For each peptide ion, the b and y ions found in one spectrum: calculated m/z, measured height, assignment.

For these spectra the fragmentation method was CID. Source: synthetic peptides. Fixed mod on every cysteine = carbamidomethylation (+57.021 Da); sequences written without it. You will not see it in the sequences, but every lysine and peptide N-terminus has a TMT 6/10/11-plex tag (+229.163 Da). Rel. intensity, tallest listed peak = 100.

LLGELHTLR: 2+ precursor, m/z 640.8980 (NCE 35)
BEGIN PEAKS
m=263.658 i=1 (y4++),
m=288.203 i=4 (y2),
m=343.254 i=71 (b1),
m=389.251 i=10 (y3),
m=446.776 i=41 (b6++),
m=456.338 i=49 (b2),
m=469.775 i=2 (y8++),
m=497.300 i=50 (b7++),
m=513.360 i=28 (b3),
m=526.310 i=24 (y4),
m=553.842 i=19 (b8++),
m=642.402 i=2 (b4),
m=755.486 i=41 (b5),
m=768.436 i=13 (y6),
m=825.458 i=69 (y7),
m=892.545 i=27 (b6),
m=938.542 i=100 (y8),
m=993.593 i=14 (b7),
m=1106.677 i=33 (b8)
END PEAKS

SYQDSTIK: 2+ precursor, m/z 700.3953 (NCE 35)
BEGIN PEAKS
m=317.202 i=9 (b1),
m=376.276 i=31 (y1),
m=480.266 i=11 (b2),
m=489.360 i=12 (y2),
m=590.407 i=8 (y3),
m=608.324 i=14 (b3),
m=677.440 i=100 (y4),
m=723.351 i=99 (b4),
m=792.466 i=16 (y5),
m=810.383 i=7 (b5),
m=911.431 i=15 (b6),
m=920.525 i=10 (y6),
m=1024.515 i=16 (b7),
m=1083.588 i=11 (y7)
END PEAKS

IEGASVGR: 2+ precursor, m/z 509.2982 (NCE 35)
BEGIN PEAKS
m=175.119 i=37 (y1),
m=232.140 i=3 (y2),
m=245.143 i=3 (y5++),
m=331.209 i=12 (y3),
m=343.254 i=55 (b1),
m=418.241 i=12 (y4),
m=472.297 i=85 (b2),
m=489.278 i=24 (y5),
m=529.318 i=9 (b3),
m=546.299 i=89 (y6),
m=600.355 i=32 (b4),
m=675.342 i=100 (y7),
m=687.387 i=69 (b5),
m=786.456 i=40 (b6),
m=843.477 i=62 (b7)
END PEAKS

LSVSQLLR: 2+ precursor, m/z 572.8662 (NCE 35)
BEGIN PEAKS
m=175.119 i=20 (y1),
m=288.203 i=3 (y2),
m=343.254 i=32 (b1),
m=401.287 i=5 (y3),
m=430.286 i=20 (b2),
m=529.355 i=34 (b3),
m=616.387 i=35 (b4),
m=715.446 i=16 (y6),
m=744.445 i=73 (b5),
m=802.478 i=100 (y7),
m=857.529 i=90 (b6),
m=970.613 i=58 (b7)
END PEAKS

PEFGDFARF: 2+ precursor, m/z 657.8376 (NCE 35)
BEGIN PEAKS
m=393.224 i=12 (y3),
m=456.266 i=18 (b2),
m=540.293 i=83 (y4),
m=575.298 i=14 (b8++),
m=603.334 i=6 (b3),
m=660.355 i=2 (b4),
m=712.341 i=5 (y6),
m=775.382 i=100 (b5),
m=859.410 i=14 (y7),
m=922.451 i=10 (b6),
m=988.452 i=2 (y8),
m=993.488 i=9 (b7)
END PEAKS

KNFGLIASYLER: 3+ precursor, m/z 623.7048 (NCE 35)
BEGIN PEAKS
m=175.119 i=3 (y1),
m=294.218 i=9 (b1++),
m=304.162 i=3 (y2),
m=351.239 i=41 (b2++),
m=417.246 i=7 (y3),
m=424.773 i=36 (b3++),
m=453.284 i=79 (b4++),
m=482.777 i=3 (y8++),
m=509.826 i=92 (b5++),
m=511.287 i=4 (y9++),
m=566.368 i=100 (b6++),
m=580.309 i=14 (y4),
m=587.428 i=11 (b1),
m=601.887 i=85 (b7++),
m=641.843 i=2 (y11++),
m=645.403 i=97 (b8++),
m=667.341 i=35 (y5),
m=701.471 i=5 (b2),
m=726.934 i=55 (b9++),
m=738.378 i=61 (y6),
m=783.476 i=50 (b10++),
m=847.998 i=55 (b11++),
m=848.539 i=74 (b3),
m=851.462 i=50 (y7),
m=905.561 i=5 (b4),
m=964.546 i=11 (y8),
m=1018.645 i=9 (b5),
m=1021.568 i=28 (y9),
m=1131.729 i=3 (b6),
m=1168.636 i=6 (y10),
m=1202.766 i=4 (b7),
m=1282.679 i=9 (y11)
END PEAKS

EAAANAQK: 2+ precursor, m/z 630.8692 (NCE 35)
BEGIN PEAKS
m=359.213 i=77 (b1),
m=376.276 i=85 (y1),
m=416.248 i=3 (y6++),
m=430.250 i=64 (b2),
m=451.766 i=1 (y7++),
m=501.287 i=92 (b3),
m=504.334 i=40 (y2),
m=572.324 i=67 (b4),
m=575.371 i=45 (y3),
m=686.367 i=54 (b5),
m=689.414 i=79 (y4),
m=757.404 i=50 (b6),
m=760.451 i=95 (y5),
m=831.489 i=71 (y6),
m=885.463 i=50 (b7),
m=902.526 i=100 (y7)
END PEAKS

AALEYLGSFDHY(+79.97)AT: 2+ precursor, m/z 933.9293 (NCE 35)
BEGIN PEAKS
m=301.207 i=2 (b1),
m=372.244 i=3 (b2),
m=434.132 i=1 (y3),
m=485.328 i=3 (b3),
m=571.191 i=6 (y4),
m=614.371 i=10 (b4),
m=686.218 i=3 (y5),
m=717.367 i=25 (b11++),
m=748.311 i=2 (y12++),
m=777.434 i=11 (b5),
m=833.287 i=4 (y6),
m=838.882 i=86 (b12++),
m=874.400 i=100 (b13++),
m=890.518 i=18 (b6),
m=920.319 i=6 (y7),
m=947.540 i=4 (b7),
m=977.340 i=7 (y8),
m=1034.572 i=6 (b8),
m=1090.424 i=4 (y9),
m=1181.640 i=3 (b9),
m=1253.487 i=4 (y10),
m=1296.667 i=20 (b10),
m=1382.530 i=1 (y11),
m=1495.614 i=2 (y12),
m=1566.651 i=1 (y13)
END PEAKS

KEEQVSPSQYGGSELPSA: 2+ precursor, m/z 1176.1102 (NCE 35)
BEGIN PEAKS
m=587.428 i=2 (b1),
m=716.471 i=2 (b2),
m=717.341 i=1 (y8),
m=736.411 i=6 (b9++),
m=845.513 i=4 (b3),
m=846.454 i=6 (b11++),
m=874.965 i=8 (b12++),
m=880.405 i=1 (y9),
m=918.481 i=9 (b13++),
m=973.572 i=16 (b4),
m=983.002 i=48 (b14++),
m=1039.544 i=100 (b15++),
m=1072.640 i=16 (b5),
m=1088.070 i=2 (b16++),
m=1131.586 i=7 (b17++),
m=1159.672 i=10 (b6),
m=1192.548 i=2 (y12),
m=1279.580 i=3 (y13),
m=1343.757 i=2 (b8),
m=1471.816 i=6 (b9),
m=1634.879 i=5 (b10),
m=1635.750 i=3 (y16),
m=1691.901 i=1 (b11),
m=1964.997 i=2 (b14)
END PEAKS